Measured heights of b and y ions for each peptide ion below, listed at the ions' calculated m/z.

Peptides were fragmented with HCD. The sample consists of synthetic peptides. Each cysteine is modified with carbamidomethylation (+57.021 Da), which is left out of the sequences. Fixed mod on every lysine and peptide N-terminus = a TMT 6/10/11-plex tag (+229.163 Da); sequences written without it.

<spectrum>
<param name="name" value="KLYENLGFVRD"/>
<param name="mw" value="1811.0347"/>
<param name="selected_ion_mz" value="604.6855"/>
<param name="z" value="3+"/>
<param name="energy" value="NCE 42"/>
<mz>553.8342 638.8869 294.2177 350.7597 496.8127 432.2914 593.3042 610.3762 820.4312 290.1459 706.3882 1225.6212 587.4281 949.4738 1112.5371 389.2143 712.4211 536.2827 700.5121 761.9553 1106.6610 134.0448 992.6181 1276.7666 863.5755</mz>
<int>100 79 69 57 53 37 27 23 21 14 13 13 12 12 12 8 8 5 5 5 4 3 3 3 2</int>
<ann>"b5++" "b7++" "b1++" "b2++" "b4++" "b3++" "y5+" "b6++" "y7+" "y2+" "y6+" "y10+" "b1+" "y8+" "y9+" "y3+" "b8++" "y4+" "b2+" "b9++" "b5+" "y1+" "b4+" "b7+" "b3+"</ann>
</spectrum>

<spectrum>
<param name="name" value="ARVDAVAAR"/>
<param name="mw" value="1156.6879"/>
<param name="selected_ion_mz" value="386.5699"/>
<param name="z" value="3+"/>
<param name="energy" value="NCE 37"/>
<mz>336.2055 175.1190 487.2987 317.1932 416.2616 421.2583 371.7241 602.3256 229.1579 456.7769 701.3940 301.2073 246.1561 742.4409 671.4038 841.5093 912.5464 278.6920 429.2512 556.3768</mz>
<int>100 72 65 46 31 31 30 30 27 20 17 13 10 9 8 8 3 2 2 1</int>
<ann>"b4++" "y1+" "y5+" "y3+" "y4+" "b6++" "b5++" "y6+" "b2++" "b7++" "y7+" "b1+" "y2+" "b5+" "b4+" "b6+" "b7+" "b3++" "y8++" "b3+"</ann>
</spectrum>

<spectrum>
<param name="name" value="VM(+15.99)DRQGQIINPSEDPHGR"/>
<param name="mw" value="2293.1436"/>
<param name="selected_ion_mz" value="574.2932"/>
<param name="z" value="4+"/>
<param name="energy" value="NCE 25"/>
<mz>700.8795 587.3160 643.8580 233.6297 447.7068 466.2521 530.7740 894.4064 914.9567 710.3217 581.2791 1008.4493 504.7283 797.3536 291.1432 568.6239 792.9219 857.4432 232.1404 369.1993</mz>
<int>100 72 47 41 38 38 31 31 31 25 16 12 9 9 6 6 6 6 3 3</int>
<ann>"b10++" "b8++" "b9++" "y4++" "y8++" "y4+" "b7++" "y8+" "b14++" "y6+" "y5+" "y9+" "y9++" "y7+" "y5++" "y15+++" "b12++" "b13++" "y2+" "y3+"</ann>
</spectrum>

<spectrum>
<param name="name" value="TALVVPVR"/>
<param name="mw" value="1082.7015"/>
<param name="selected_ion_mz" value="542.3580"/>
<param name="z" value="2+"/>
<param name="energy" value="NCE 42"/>
<mz>614.4075 175.1190 515.3391 713.4759 402.2550 371.2401 753.4981 331.2179 470.3085 569.3770 682.4610 274.1874 810.5287</mz>
<int>100 86 83 59 33 26 21 17 11 11 9 3 3</int>
<ann>"b4+" "y1+" "b3+" "b5+" "b2+" "y3+" "y7+" "b1+" "y4+" "y5+" "y6+" "y2+" "b6+"</ann>
</spectrum>

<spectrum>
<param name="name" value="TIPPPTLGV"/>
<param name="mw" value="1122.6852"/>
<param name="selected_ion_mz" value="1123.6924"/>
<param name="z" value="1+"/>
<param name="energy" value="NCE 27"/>
<mz>680.3978 444.3019 583.3450 541.3547 949.5920 331.2179 793.4818 486.2922 836.5079 1006.6135</mz>
<int>100 30 9 5 5 4 4 2 2 1</int>
<ann>"y7+" "b2+" "y6+" "b3+" "b7+" "b1+" "y8+" "y5+" "b6+" "b8+"</ann>
</spectrum>

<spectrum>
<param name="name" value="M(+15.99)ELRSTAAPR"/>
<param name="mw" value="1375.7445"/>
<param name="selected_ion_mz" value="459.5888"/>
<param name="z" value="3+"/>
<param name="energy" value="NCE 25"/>
<mz>436.2591 506.2482 553.2973 602.3256 388.2203 414.2459 515.2936</mz>
<int>100 29 15 9 6 6 3</int>
<ann>"y8++" "b2+" "b8++" "y6+" "b4++" "y4+" "y5+"</ann>
</spectrum>

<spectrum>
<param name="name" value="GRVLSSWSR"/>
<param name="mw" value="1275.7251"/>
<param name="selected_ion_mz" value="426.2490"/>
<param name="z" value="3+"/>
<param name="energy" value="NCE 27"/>
<mz>551.8140 622.2944 175.1190 508.2979 535.2623 448.2303 222.1500 415.2583 371.7423 735.3784 262.1510 271.6842 328.2263 834.4468 311.6508 224.6188 268.1348</mz>
<int>100 80 72 66 57 48 44 29 20 16 12 12 12 8 7 4 4</int>
<ann>"b8++" "y5+" "y1+" "b7++" "y4+" "y3+" "b2++" "b6++" "b5++" "y6+" "y2+" "b3++" "b4++" "y7+" "y5++" "y3++" "y4++"</ann>
</spectrum>